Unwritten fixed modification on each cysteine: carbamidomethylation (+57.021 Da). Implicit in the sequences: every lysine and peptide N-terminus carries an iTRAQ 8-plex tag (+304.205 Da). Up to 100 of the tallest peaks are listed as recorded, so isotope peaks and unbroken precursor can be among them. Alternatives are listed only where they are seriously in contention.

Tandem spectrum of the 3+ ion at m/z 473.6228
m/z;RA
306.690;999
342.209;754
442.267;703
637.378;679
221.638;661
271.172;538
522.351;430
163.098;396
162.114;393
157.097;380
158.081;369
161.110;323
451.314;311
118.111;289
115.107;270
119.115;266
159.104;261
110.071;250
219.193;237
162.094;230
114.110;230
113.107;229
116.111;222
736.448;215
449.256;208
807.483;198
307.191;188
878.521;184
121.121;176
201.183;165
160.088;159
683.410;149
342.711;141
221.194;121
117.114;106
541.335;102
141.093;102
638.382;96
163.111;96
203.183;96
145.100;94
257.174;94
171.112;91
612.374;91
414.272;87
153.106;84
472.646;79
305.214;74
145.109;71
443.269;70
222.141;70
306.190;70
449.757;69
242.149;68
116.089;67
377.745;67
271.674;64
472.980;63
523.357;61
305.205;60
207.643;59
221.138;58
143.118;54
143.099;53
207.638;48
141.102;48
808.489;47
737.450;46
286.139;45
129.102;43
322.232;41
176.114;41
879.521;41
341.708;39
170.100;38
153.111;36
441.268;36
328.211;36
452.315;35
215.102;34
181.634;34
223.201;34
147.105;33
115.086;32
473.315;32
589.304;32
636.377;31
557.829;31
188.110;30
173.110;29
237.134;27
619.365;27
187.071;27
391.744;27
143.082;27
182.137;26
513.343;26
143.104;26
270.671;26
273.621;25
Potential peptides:
1. HVAAVDAK (very strong, 99%)
Mods: only the fixed ones
Formula: C49[13C]14H107N17[15N]2O17
Monoisotopic mass: 1417.8503 Da
Matched intensity: 66%
Cleavages seen: 7 of 7
Precursor neutral mass: 1417.847 Da
What each peak is: 306.690 = b3^2+ | 342.209 = b4^2+ | 442.267 = b1 | 637.378 = y3 | 221.638 = b1^2+ | 271.172 = b2^2+ | 522.351 = y2 | 451.314 = y1 | 118.111 = reporter | 115.107 = reporter | 119.115 = reporter | 110.071 = imm. H | 114.110 = reporter | 113.107 = reporter | 116.111 = reporter | 736.448 = y4 | 449.256 = b6^2+ | 807.483 = y5 | 307.191 = b3^2+ M+1 | 878.521 = y6 | 121.121 = reporter | 683.410 = b4 | 342.711 = b4^2+ M+1 | 117.114 = reporter | 541.335 = b2 | 638.382 = y3 M+1 | 171.112 = int(VA) | 612.374 = b3 | 414.272 = a1 | 305.214 = tag ion | 443.269 = b1 M+1 | 222.141 = b1^2+ M+1 | 449.757 = b6^2+ M+1 | 242.149 = int(VAA) | 271.674 = b2^2+ M+1 | 523.357 = y2 M+1 | 143.118 = int(VA-28) | 808.489 = y5 M+1 | 737.450 = y4 M+1 | 286.139 = int(AVD) | 879.521 = y6 M+1 | 452.315 = y1 M+1 | 215.102 = int(VD) | 115.086 = int(AA-28) | 619.365 = y3-18 | 187.071 = int(DA) | 391.744 = b5^2+ | 143.082 = int(AA) | 513.343 = a2

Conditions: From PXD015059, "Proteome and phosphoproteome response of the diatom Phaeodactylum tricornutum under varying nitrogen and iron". Sample organism: Phaeodactylum tricornutum. The sample: material: cells; fraction: fraction 1. The data come from LTQ Orbitrap Velos.